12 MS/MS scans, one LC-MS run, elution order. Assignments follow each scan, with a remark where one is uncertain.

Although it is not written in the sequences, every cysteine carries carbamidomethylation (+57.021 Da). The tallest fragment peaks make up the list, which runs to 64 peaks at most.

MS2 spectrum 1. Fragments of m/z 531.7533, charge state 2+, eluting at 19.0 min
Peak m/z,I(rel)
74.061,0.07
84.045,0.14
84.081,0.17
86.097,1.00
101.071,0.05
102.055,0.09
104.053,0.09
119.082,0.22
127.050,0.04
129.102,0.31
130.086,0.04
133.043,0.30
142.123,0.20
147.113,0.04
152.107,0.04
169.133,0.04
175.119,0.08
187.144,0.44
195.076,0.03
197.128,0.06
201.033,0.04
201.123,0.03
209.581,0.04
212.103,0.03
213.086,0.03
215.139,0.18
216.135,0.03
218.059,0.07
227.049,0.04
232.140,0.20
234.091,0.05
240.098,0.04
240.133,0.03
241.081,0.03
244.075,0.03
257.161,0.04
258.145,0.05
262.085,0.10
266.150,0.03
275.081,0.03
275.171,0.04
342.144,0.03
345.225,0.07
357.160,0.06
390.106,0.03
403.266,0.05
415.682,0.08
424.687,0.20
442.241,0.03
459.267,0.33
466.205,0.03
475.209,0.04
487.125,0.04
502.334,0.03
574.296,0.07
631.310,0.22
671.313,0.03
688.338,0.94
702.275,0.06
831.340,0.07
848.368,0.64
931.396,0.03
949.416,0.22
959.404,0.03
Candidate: ITCGGN(deam)NIGR (99%)
Assigned peaks: 74.061 = imm(T) | 86.097 = imm(L/I) | 133.043 = imm(C(cam)) | 175.119 = y1 | 187.144 = a2 | 197.128 = b2-H2O | 215.139 = b2 | 218.059 = internal-CG | 232.140 = y2 | 234.091 = internal-TC-CO | 244.075 = internal-TC-H2O | 262.085 = internal-TC | 275.081 = internal-CGG | 345.225 = y3 | 357.160 = b3-H2O | 390.106 = internal-CGGN(deam) | 424.687 = y8++ | 442.241 = y4-NH3 | 459.267 = y4 | 466.205 = y9-H2O++ | 475.209 = y9++ | 574.296 = y5 | 631.310 = y6 | 671.313 = y7-NH3 | 688.338 = y7 | 831.340 = y8-NH3 | 848.368 = y8 | 931.396 = y9-H2O | 949.416 = y9

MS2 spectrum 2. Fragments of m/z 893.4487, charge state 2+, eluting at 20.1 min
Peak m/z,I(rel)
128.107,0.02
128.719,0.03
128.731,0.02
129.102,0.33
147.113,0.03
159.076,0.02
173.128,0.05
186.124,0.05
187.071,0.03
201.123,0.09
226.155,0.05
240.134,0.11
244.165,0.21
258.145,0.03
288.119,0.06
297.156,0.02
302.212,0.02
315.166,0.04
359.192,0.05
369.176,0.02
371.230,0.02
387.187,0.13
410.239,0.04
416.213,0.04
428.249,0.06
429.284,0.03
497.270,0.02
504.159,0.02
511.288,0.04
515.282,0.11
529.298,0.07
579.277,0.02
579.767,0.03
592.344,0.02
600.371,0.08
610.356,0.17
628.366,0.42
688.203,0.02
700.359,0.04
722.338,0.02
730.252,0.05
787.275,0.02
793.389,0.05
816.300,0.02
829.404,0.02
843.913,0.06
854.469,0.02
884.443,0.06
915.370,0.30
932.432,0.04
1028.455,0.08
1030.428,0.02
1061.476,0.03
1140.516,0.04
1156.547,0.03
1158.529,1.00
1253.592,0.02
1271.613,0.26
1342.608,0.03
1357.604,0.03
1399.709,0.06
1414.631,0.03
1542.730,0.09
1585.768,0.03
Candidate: no confident match

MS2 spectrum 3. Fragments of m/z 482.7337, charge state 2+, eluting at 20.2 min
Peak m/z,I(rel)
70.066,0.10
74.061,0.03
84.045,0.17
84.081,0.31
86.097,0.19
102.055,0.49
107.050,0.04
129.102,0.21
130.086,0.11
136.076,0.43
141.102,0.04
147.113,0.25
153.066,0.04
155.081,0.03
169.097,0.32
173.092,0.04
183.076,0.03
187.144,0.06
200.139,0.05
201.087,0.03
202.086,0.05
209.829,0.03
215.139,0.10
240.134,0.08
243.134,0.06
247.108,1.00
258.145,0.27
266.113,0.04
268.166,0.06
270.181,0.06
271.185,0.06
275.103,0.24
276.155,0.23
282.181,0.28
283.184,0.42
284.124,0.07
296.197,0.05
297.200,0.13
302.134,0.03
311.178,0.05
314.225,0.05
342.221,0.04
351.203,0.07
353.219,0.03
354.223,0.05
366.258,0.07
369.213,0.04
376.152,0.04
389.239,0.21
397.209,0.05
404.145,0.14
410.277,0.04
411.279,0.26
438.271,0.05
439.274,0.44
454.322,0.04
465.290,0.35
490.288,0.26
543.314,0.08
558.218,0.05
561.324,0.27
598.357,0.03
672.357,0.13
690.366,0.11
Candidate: E(-h2o)YEATLEK (70%); EYE(-h2o)ATLEK (15%)
Positional isomers that this scan does not fully resolve.
Assigned peaks, assuming the first: 74.061 = imm(T) | 84.045 = a1 | 84.081 = imm(K-NH3) | 86.097 = imm(L/I) | 102.055 = imm(E) | 129.102 = y1-H2O | 130.086 = y1-NH3 | 136.076 = imm(Y) | 147.113 = y1 | 155.081 = internal-AT-H2O | 173.092 = internal-AT | 183.076 = internal-EA-H2O | 187.144 = internal-TL-CO | 201.087 = internal-EA | 215.139 = internal-TL | 243.134 = internal-LE | 247.108 = a2 | 258.145 = y2-H2O | 275.103 = b2 | 276.155 = y2 | 284.124 = internal-EAT-H2O | 302.134 = internal-EAT | 376.152 = a3 | 389.239 = y3 | 404.145 = b3 | 490.288 = y4 | 543.314 = y5-H2O | 558.218 = b5-H2O | 561.324 = y5 | 672.357 = y6-H2O | 690.366 = y6

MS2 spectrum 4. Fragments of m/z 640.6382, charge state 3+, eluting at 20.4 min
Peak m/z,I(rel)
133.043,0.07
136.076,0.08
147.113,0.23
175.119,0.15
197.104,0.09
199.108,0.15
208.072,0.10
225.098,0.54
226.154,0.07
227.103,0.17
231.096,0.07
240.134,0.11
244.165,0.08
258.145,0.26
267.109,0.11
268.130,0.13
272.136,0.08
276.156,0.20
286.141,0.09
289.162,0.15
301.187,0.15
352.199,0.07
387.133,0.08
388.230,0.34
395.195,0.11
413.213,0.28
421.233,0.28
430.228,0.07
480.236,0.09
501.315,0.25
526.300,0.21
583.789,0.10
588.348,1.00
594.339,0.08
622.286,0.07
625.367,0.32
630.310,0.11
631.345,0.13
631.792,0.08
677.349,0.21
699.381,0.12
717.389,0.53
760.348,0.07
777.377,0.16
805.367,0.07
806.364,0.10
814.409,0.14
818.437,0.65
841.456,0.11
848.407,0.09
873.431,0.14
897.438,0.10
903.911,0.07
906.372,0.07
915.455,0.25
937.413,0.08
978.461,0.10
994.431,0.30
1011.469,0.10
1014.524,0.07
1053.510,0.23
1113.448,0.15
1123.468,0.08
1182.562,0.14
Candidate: SHSSFSCLVTHGGSTVEK (40%); another sequence or form (60%)
Assigned peaks: 133.043 = imm(C(cam)) | 147.113 = y1 | 197.104 = a2 | 225.098 = b2 | 258.145 = y2-H2O | 276.156 = y2 | 622.286 = b11++ | 677.349 = y7 | 814.409 = y8 | 848.407 = y16++ | 897.438 = y9-H2O | 906.372 = b8 | 915.455 = y9 | 1014.524 = y10

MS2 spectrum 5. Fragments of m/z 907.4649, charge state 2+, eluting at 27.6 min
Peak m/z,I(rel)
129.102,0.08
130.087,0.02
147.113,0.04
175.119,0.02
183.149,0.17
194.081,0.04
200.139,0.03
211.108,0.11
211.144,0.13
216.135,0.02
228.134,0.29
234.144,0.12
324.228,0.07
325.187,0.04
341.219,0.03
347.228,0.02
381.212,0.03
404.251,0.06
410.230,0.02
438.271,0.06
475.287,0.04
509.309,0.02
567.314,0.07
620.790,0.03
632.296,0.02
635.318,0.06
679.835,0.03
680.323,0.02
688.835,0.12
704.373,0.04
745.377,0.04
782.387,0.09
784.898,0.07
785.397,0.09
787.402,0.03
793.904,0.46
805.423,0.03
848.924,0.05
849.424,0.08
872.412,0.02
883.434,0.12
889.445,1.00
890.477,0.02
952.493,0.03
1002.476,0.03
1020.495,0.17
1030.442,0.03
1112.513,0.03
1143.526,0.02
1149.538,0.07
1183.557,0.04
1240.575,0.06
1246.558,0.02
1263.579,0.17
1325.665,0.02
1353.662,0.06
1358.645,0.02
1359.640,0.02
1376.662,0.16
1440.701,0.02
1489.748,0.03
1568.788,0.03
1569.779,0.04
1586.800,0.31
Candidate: VQPILNEHTFCAGLSK (99%)
Assigned peaks: 129.102 = y1-H2O | 130.087 = y1-NH3 | 147.113 = y1 | 183.149 = internal-PI-CO | 200.139 = a2 | 211.108 = b2-NH3 | 211.144 = internal-PI | 216.135 = y2-H2O | 228.134 = b2 | 234.144 = y2 | 324.228 = internal-PIL | 325.187 = b3 | 341.219 = internal-ILN | 347.228 = y3 | 404.251 = y4 | 438.271 = b4 | 475.287 = y5 | 567.314 = internal-PILNE | 632.296 = y11++ | 635.318 = y6 | 679.835 = y12-H2O++ | 680.323 = y12-NH3++ | 688.835 = y12++ | 704.373 = internal-PILNEH | 745.377 = y13++ | 782.387 = y7 | 784.898 = y14-H2O++ | 785.397 = y14-NH3++ | 793.904 = y14++ | 848.924 = y15-H2O++ | 849.424 = y15-NH3++ | 883.434 = y8 | 1002.476 = y9-H2O | 1020.495 = y9 | 1149.538 = y10 | 1246.558 = y11-NH3 | 1263.579 = y11 | 1358.645 = y12-H2O | 1359.640 = y12-NH3 | 1376.662 = y12 | 1489.748 = y13 | 1568.788 = y14-H2O | 1569.779 = y14-NH3 | 1586.800 = y14

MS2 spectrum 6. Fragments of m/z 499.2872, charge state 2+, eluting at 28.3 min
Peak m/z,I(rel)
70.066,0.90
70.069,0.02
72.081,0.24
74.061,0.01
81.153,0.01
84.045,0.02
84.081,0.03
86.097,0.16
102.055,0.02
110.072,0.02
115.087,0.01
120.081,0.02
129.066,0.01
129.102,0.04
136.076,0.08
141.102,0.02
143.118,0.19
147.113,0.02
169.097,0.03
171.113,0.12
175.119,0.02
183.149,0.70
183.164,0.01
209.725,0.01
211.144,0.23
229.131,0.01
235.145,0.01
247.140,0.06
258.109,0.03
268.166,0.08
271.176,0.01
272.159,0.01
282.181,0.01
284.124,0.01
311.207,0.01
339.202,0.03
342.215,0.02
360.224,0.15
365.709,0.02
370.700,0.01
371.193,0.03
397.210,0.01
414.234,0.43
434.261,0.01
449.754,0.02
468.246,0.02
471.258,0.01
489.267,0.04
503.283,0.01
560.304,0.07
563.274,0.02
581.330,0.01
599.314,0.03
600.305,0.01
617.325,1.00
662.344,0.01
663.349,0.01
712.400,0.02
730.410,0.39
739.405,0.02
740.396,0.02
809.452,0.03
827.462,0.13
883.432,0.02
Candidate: no peptide assigned

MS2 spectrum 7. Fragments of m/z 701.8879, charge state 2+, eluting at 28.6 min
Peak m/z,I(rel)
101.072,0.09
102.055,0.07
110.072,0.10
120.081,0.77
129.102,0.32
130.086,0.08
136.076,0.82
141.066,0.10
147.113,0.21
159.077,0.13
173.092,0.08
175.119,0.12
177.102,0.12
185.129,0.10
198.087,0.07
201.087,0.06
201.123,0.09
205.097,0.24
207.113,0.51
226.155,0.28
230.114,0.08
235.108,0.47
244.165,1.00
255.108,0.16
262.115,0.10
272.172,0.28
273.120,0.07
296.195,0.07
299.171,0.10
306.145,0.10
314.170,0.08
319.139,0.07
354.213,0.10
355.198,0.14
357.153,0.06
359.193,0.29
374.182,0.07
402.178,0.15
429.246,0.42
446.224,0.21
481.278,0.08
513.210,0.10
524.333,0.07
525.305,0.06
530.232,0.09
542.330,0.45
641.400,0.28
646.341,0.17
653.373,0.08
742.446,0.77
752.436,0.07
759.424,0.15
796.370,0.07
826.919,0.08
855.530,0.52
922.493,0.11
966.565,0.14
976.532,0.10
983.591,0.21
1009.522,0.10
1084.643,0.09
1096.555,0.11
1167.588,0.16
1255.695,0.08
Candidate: FGGGTQLTVLGQPK (99%)
Assigned peaks: 101.072 = imm(Q) | 120.081 = imm(F) | 129.102 = y1-H2O | 130.086 = y1-NH3 | 141.066 = internal-GT-H2O | 147.113 = y1 | 159.077 = internal-GT | 177.102 = a2 | 201.123 = internal-TV | 205.097 = b2 | 226.155 = y2-H2O | 230.114 = internal-TQ | 244.165 = y2 | 273.120 = internal-GGGT | 299.171 = internal-LGQ | 319.139 = b4 | 354.213 = y3-H2O | 355.198 = y3-NH3 | 402.178 = b5-H2O | 429.246 = y4 | 525.305 = y5-NH3 | 530.232 = b6-H2O | 542.330 = y5 | 641.400 = y6 | 742.446 = y7 | 855.530 = y8 | 966.565 = y9-NH3 | 983.591 = y9 | 1084.643 = y10 | 1255.695 = y13

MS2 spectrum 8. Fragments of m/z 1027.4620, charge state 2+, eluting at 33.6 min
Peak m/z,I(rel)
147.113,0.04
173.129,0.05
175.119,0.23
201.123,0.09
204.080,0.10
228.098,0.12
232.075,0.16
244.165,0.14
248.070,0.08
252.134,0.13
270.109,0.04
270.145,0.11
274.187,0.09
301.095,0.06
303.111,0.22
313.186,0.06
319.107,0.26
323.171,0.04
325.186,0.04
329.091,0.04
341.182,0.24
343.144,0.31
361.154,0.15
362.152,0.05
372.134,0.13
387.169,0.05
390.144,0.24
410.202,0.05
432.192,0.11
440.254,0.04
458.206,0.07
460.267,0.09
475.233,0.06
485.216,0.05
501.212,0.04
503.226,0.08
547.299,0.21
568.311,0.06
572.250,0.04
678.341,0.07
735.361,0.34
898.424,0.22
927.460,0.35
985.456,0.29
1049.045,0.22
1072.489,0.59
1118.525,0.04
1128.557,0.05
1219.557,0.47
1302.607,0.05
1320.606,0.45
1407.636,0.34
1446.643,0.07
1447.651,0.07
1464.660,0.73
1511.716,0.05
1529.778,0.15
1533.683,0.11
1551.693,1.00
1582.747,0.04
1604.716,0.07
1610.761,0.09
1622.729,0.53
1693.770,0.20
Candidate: LSCAASGSTFSSYGMSWVR (75%); another sequence or form (25%)
Assigned peaks: 173.129 = a2 | 175.119 = y1 | 201.123 = b2 | 204.080 = internal-CA-CO | 232.075 = internal-CA | 248.070 = internal-SC | 274.187 = y2 | 301.095 = internal-SCA-H2O | 303.111 = internal-CAA | 319.107 = internal-SCA | 343.144 = b3-H2O | 361.154 = b3 | 390.144 = internal-SCAA | 432.192 = b4 | 460.267 = y3 | 475.233 = a5 | 485.216 = b5-H2O | 503.226 = b5 | 547.299 = y4 | 572.250 = b6-H2O | 678.341 = y5 | 735.361 = y6 | 898.424 = y7 | 985.456 = y8 | 1072.489 = y9 | 1219.557 = y10 | 1320.606 = y11 | 1407.636 = y12 | 1446.643 = y13-H2O | 1447.651 = y13-H2O M+1 | 1464.660 = y13 | 1533.683 = y14-H2O | 1551.693 = y14 | 1604.716 = y15-H2O | 1622.729 = y15 | 1693.770 = y16

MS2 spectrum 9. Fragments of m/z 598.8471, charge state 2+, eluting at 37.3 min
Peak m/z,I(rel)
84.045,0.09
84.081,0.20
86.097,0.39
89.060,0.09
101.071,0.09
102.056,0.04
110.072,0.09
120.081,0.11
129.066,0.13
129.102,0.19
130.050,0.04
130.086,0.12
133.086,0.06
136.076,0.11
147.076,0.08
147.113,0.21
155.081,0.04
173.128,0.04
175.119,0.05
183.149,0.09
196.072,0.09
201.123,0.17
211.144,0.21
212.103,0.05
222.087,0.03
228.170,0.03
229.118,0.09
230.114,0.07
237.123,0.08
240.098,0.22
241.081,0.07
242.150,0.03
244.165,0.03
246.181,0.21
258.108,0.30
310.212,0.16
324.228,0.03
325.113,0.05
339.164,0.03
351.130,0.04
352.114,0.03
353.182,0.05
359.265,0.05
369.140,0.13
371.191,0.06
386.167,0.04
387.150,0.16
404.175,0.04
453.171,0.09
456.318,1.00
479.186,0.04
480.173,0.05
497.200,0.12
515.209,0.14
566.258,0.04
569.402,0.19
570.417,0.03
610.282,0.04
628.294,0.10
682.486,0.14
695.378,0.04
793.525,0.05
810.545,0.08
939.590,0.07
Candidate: (fo)-TQEQLIPLVK (80%); T(fo)QEQLIPLVK (10%)
Positional isomers that this scan does not fully resolve.
Assigned peaks, assuming the first: 84.045 = imm(E-H2O) | 84.081 = imm(K-NH3) | 86.097 = imm(L/I) | 101.071 = imm(Q) | 102.056 = a1 | 129.102 = y1-H2O | 130.050 = b1 | 130.086 = y1-NH3 | 147.113 = y1 | 183.149 = internal-IP-CO | 211.144 = internal-IP | 228.170 = y2-H2O | 230.114 = a2 | 240.098 = b2-H2O | 241.081 = b2-NH3 | 242.150 = internal-QL | 246.181 = y2 | 258.108 = b2 | 310.212 = internal-PLV | 324.228 = internal-LIP | 353.182 = internal-EQL-H2O | 359.265 = y3 | 369.140 = b3-H2O | 371.191 = internal-EQL | 386.167 = internal-QEQ | 387.150 = b3 | 456.318 = y4 | 497.200 = b4-H2O | 515.209 = b4 | 569.402 = y5 | 610.282 = b5-H2O | 628.294 = b5 | 682.486 = y6 | 793.525 = y7-NH3 | 810.545 = y7 | 939.590 = y8

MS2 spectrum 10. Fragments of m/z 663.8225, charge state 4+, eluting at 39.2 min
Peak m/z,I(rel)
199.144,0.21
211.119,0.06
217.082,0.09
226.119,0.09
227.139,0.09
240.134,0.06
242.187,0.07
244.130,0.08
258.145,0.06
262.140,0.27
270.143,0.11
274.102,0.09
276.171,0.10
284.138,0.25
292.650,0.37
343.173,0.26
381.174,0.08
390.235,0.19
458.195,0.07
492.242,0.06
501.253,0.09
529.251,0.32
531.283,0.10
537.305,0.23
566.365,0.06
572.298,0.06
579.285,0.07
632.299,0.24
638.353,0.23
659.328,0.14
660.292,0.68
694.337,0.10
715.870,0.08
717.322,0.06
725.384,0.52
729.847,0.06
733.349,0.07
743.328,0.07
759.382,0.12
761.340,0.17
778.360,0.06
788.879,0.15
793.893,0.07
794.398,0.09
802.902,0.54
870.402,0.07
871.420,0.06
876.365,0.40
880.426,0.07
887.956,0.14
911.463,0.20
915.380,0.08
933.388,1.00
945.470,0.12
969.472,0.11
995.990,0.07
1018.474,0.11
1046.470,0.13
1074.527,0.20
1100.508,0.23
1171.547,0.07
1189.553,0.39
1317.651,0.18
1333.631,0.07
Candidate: VEFLECSAKGGRGDAGSANIQDLEK as its M+1 isotope (35%); another sequence or form (65%)
Assigned peaks: 244.130 = y4-NH3++ | 258.145 = y2-H2O | 659.328 = y13++ | 759.382 = y22+++ | 778.360 = b6 | 794.398 = y16++ | 1074.527 = b21++ | 1317.651 = y13

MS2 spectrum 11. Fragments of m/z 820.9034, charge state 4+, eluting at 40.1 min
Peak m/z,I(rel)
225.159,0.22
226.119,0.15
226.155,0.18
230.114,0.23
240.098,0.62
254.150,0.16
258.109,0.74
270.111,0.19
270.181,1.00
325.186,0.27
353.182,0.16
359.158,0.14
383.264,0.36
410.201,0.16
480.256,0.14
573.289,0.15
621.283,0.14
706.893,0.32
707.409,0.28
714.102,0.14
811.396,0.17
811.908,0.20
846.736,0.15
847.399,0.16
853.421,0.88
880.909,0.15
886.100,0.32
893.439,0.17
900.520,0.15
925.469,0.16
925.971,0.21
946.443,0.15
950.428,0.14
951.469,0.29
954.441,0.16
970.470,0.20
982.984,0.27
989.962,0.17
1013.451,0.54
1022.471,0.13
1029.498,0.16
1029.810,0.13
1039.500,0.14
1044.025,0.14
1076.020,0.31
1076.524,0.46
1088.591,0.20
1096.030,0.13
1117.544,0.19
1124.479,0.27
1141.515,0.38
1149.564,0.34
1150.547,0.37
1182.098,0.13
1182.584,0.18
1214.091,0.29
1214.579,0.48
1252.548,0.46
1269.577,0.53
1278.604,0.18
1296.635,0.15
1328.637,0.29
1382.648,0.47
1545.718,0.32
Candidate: EQIGPVTQEFWDNLEKETEVLRQEM(ox)SK as its M+1 isotope (90%)
Assigned peaks: 230.114 = a2 | 240.098 = b2-H2O | 254.150 = internal-GPV | 258.109 = b2 | 353.182 = b3-H2O | 359.158 = internal-TQE | 410.201 = b4-H2O | 811.908 = y13++ | 886.100 = y21+++ | 925.469 = y15++ | 925.971 = y15++ M+1 | 951.469 = y23+++ | 970.470 = y24+++ | 982.984 = y16++ | 1022.471 = b17++ | 1044.025 = y17-CH4SO++ | 1076.020 = y17++ | 1076.524 = y17++ M+1 | 1149.564 = y18++ | 1214.091 = y19++ | 1269.577 = y20-NH3++ | 1296.635 = y21-CH4SO++ | 1328.637 = y21++

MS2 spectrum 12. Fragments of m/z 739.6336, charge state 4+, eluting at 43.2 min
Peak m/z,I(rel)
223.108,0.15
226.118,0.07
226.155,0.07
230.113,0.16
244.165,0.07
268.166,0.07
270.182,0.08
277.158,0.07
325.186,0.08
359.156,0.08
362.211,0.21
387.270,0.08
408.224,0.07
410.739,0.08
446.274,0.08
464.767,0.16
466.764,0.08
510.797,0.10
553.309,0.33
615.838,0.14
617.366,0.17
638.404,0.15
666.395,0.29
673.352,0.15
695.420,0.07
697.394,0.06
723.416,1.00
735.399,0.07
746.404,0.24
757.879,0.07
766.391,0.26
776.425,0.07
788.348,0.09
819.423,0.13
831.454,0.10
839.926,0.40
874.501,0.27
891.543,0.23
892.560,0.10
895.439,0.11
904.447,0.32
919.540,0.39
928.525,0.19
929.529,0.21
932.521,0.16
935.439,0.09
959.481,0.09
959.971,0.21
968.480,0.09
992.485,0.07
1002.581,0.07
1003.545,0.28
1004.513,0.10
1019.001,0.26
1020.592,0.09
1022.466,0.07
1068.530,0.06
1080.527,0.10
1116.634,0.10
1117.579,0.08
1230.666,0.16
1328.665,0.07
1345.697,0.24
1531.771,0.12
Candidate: (+26)-LREQIGPVTQEFWDNLEKETEVLR (80%); another sequence or form (20%)
Assigned peaks: 230.113 = internal-TQ | 268.166 = internal-IGP | 277.158 = b4++ | 325.186 = b5-NH3++ | 359.156 = internal-TQE | 362.211 = b6++ | 387.270 = y3 | 408.224 = b3-NH3 | 410.739 = b7++ | 510.797 = b9++ | 553.309 = b4 | 615.838 = y10++ | 617.366 = y5 | 666.395 = b5 | 673.352 = y11++ | 695.420 = a6 | 723.416 = b6 | 746.404 = y6 | 757.879 = y12-NH3++ | 766.391 = y12++ | 839.926 = y13++ | 874.501 = y7 | 891.543 = a8 | 895.439 = y14-H2O++ | 904.447 = y14++ | 919.540 = b8 | 959.481 = y15-H2O++ | 959.971 = y15-NH3++ | 968.480 = y15++ | 1002.581 = b9-H2O | 1003.545 = y8 | 1019.001 = y16++ | 1020.592 = b9 | 1068.530 = y17++ | 1116.634 = y9 | 1230.666 = y10 | 1328.665 = y11-NH3 | 1345.697 = y11 | 1531.771 = y12

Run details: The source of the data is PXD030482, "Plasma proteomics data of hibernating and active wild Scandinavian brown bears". Material from Ursus arctos arctos was analysed. Recorded for this sample: material: blood plasma (EDTA); extract: 50K MWCO filter permeate. The digesting enzyme was trypsin. Fragmentation was carried out by HCD, with Q Exactive HF as the instrument.